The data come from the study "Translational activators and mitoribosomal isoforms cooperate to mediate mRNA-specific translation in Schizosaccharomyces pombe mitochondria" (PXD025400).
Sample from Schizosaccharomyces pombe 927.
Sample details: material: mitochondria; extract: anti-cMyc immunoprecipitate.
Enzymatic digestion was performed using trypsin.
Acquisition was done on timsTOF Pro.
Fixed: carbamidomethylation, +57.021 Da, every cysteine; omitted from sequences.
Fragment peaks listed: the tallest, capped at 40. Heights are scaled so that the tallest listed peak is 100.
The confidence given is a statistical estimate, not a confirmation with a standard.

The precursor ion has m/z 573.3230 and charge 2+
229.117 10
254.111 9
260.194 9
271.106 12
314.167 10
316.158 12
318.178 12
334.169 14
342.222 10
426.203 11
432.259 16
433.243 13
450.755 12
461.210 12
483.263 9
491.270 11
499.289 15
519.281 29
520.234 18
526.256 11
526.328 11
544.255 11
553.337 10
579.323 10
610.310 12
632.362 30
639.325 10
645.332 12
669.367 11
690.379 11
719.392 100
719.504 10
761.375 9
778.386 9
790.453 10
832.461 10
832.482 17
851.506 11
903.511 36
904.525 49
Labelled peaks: 519.281 [y5], 632.362 [y6 +I], 719.392 [y7 +S], 832.482 [y8 +I], 903.511 [y9 +A], 314.167 [b3 +LEA]
Proposed sequence: LEAISISVADK (confidence 0.99)
Modifications: none | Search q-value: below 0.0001 | Taxon: Schizosaccharomyces pombe